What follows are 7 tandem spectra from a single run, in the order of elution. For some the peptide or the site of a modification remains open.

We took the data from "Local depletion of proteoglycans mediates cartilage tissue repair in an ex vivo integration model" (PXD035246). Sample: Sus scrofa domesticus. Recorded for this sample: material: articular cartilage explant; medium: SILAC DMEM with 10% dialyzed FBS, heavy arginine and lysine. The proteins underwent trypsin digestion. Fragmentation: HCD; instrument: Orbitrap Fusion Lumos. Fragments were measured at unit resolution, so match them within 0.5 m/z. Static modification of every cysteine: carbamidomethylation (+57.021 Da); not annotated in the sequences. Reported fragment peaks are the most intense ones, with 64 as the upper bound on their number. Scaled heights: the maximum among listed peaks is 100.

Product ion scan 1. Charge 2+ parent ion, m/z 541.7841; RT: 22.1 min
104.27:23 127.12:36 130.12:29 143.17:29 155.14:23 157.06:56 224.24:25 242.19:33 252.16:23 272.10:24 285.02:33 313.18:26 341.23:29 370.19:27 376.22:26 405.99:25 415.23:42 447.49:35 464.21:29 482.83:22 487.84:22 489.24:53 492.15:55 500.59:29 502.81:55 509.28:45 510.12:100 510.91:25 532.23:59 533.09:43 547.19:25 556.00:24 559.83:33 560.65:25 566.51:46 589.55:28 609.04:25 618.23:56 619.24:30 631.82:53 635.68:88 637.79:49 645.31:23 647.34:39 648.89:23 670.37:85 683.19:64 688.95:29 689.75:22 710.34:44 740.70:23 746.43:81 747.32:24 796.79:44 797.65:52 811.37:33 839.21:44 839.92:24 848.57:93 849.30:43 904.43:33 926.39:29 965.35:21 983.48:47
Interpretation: VGDTYER[Label:13C(6)15N(4)]PK[Label:13C(6)15N(2)] 99%
Order not shown by the fragments: E6-R7
Peaks accounted for:
- 155.14: y1
- 157.06: b2
- 252.16: y2
- 272.10: b3
- 492.15: y8++
- 547.19: y4
- 710.34: y5
- 811.37: y6
- 926.39: y7
- 983.48: y8

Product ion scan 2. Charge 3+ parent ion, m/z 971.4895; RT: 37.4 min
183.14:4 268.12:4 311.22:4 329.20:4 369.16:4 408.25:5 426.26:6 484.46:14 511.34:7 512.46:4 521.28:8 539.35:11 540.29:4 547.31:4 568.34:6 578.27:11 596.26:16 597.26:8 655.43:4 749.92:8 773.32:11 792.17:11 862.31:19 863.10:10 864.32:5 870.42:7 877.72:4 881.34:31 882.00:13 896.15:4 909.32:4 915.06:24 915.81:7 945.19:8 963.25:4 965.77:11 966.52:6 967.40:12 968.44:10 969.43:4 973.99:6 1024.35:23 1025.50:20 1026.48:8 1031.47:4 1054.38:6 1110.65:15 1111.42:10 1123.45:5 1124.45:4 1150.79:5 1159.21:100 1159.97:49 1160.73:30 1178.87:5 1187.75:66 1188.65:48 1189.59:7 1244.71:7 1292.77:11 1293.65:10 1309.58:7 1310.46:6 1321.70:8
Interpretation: GLTGPIGPP[Oxidation]GP[Oxidation]AGANGEKGEVGPP[Oxidation]GPAGTAGAR 25% or GLTGPIGPP[Oxidation]GP[Oxidation]AGANGEKGEVGPPGP[Oxidation]AGTAGAR 15%
These differ only in where the modification sits.
Peaks accounted for, assuming the first:
- 311.22: b4-H2O
- 329.20: b4
- 408.25: b5-H2O
- 426.26: b5
- 484.46: y11++
- 521.28: b6-H2O
- 539.35: b6
- 540.29: b6 13C
- 578.27: b7-H2O
- 596.26: b7
- 597.26: b7 13C
- 655.43: y15++
- 773.32: y26+++
- 792.17: y27+++
- 862.31: y29+++
- 870.42: y10
- 881.34: y30+++
- 915.06: y31+++
- 945.19: b21++
- 965.77: prec-H2O+++
- 967.40: y11
- 1024.35: y12
- 1110.65: y25++
- 1123.45: y13
- 1124.45: y13 13C
- 1159.21: y26++
- 1187.75: y27++
- 1292.77: y29++
- 1309.58: y15
- 1310.46: y15 13C

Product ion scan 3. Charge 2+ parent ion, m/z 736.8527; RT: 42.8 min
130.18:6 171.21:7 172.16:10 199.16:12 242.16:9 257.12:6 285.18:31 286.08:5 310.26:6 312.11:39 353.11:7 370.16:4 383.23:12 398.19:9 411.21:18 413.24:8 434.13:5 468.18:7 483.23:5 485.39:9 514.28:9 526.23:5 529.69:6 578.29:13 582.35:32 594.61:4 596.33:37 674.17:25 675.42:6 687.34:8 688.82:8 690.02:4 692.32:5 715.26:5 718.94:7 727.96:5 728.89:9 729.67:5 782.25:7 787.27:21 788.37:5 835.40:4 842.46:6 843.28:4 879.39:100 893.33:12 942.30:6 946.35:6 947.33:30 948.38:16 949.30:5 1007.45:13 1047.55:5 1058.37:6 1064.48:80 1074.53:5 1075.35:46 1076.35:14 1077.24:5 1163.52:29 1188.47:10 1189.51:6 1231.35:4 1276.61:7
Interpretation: GNLLQCICTGNGR[Label:13C(6)15N(4)] 99%
Order not shown by the fragments: G1-N2, G10-N11, G12-R13
Peaks accounted for:
- 172.16: b2
- 242.16: y2
- 257.12: a3
- 285.18: b3
- 370.16: a4
- 398.19: b4
- 413.24: y4
- 514.28: y5
- 526.23: b5
- 674.17: y6
- 727.96: prec-H2O++
- 782.25: b7-NH3
- 787.27: y7
- 788.37: y7 13C
- 942.30: b8-NH3
- 947.33: y8
- 948.38: y8 13C
- 1058.37: y9-NH3
- 1075.35: y9
- 1076.35: y9 13C
- 1188.47: y10
- 1189.51: y10 13C
- 1231.35: b11

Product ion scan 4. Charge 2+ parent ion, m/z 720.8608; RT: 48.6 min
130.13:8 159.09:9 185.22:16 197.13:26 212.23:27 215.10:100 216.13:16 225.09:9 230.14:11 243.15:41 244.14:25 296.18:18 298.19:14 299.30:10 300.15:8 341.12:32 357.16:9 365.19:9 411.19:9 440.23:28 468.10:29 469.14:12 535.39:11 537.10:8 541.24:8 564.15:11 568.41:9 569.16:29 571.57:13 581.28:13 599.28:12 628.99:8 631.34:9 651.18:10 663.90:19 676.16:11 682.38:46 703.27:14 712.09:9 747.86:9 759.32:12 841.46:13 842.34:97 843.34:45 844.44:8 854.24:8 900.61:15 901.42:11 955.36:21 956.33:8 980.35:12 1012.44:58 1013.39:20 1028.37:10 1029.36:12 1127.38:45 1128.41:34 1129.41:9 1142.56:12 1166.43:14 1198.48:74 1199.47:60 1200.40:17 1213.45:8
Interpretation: EIADGLCLEVEGK[Label:13C(6)15N(2)] 99%
Order not shown by the fragments: E1-I2, G12-K13
Peaks accounted for:
- 212.23: y2
- 215.10: a2
- 225.09: b2-H2O
- 243.15: b2
- 296.18: b3-H2O
- 341.12: y3
- 411.19: b4-H2O
- 440.23: y4
- 468.10: b5-H2O
- 469.14: b5-H2O 13C
- 569.16: y5
- 581.28: b6-H2O
- 599.28: b6
- 682.38: y6
- 712.09: prec-H2O++
- 759.32: b7
- 842.34: y7
- 843.34: y7 13C
- 854.24: b8-H2O
- 955.36: y8
- 956.33: y8 13C
- 1012.44: y9
- 1013.39: y9 13C
- 1127.38: y10
- 1128.41: y10 13C
- 1198.48: y11
- 1199.47: y11 13C

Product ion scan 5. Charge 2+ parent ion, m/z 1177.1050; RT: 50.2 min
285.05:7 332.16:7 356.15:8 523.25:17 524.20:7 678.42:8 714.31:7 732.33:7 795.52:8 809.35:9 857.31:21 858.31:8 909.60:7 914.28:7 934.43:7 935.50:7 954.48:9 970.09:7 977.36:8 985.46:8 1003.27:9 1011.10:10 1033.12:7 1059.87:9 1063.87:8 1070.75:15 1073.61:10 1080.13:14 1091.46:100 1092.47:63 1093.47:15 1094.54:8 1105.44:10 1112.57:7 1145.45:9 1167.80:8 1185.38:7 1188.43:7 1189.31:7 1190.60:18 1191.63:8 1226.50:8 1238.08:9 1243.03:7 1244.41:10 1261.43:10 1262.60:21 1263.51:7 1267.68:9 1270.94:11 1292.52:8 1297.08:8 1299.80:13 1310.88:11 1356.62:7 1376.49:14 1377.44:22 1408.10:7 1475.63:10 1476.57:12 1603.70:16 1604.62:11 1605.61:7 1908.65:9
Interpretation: TETITGFQVDAVPANGQTPIQR[Label:13C(6)15N(4)] 90%
Order not shown by the fragments: T1-T3, T5-F7, P13-N15, G16-T18, P19-R22
Peaks accounted for:
- 332.16: b3
- 523.25: y4
- 524.20: y4 13C
- 732.33: b7-H2O
- 809.35: y7
- 1073.61: y10-H2O
- 1091.46: y10
- 1145.45: b11-H2O
- 1190.60: y11
- 1191.63: y11 13C
- 1244.41: b12-H2O or y12-NH3
- 1261.43: y12
- 1262.60: b12
- 1263.51: b12 13C
- 1376.49: y13
- 1475.63: y14
- 1603.70: y15
- 1604.62: y15 13C
- 1908.65: y18

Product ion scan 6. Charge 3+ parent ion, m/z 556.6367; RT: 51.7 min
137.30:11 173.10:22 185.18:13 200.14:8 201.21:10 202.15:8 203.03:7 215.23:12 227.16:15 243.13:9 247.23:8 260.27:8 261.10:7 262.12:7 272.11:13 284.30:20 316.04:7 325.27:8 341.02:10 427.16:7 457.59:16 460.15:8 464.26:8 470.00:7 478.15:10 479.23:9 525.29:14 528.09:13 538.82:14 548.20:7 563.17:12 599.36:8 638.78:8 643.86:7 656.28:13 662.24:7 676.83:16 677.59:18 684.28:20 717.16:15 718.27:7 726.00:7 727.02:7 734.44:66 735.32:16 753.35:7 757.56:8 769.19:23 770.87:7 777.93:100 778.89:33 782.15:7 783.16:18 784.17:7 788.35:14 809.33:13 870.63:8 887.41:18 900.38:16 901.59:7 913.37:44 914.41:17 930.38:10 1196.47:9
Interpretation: LSDGVFK[Label:13C(6)15N(2)]PDTFQGLK[Label:13C(6)15N(2)] 99%
Protein match: Proline and arginine rich end leucine rich repeat protein (PRELP, A0A8D0N186) | Position in protein: 249-263 | Order not shown by the fragments: G4-V5, P8-F11, G13-L14
Peaks accounted for:
- 173.10: a2
- 201.21: b2
- 227.16: y4++
- 316.04: b3
- 325.27: y3
- 457.59: y8++
- 525.29: y9++
- 676.83: y12++
- 734.44: y13++
- 757.56: b14++
- 777.93: y14++
- 913.37: y8
- 914.41: y8 13C
- 1196.47: y10

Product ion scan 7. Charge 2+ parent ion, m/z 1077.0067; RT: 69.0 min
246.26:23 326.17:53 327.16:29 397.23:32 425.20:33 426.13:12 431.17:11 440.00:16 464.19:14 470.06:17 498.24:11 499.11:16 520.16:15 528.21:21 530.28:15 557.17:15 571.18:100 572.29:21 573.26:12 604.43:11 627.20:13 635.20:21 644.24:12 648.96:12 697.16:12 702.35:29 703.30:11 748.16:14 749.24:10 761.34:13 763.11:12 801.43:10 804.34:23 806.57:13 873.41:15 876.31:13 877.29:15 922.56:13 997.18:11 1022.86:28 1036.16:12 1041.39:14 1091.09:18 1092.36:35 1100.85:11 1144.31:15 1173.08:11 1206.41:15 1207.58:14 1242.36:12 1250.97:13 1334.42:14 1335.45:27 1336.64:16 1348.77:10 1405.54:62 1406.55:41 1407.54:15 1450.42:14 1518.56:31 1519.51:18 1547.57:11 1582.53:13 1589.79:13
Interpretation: TAFDEAIAELDTLNEDSYK[Label:13C(6)15N(2)] 99%
Order not shown by the fragments: T1-E5, E9-L10, D11-T12, N14-E15, D16-K19
Peaks accounted for:
- 520.16: y4
- 635.20: b6
- 748.16: b7
- 763.11: y6
- 876.31: y7
- 1092.36: y9
- 1334.42: y11
- 1405.54: y12
- 1406.55: y12 13C
- 1518.56: y13
- 1519.51: y13 13C
- 1589.79: y14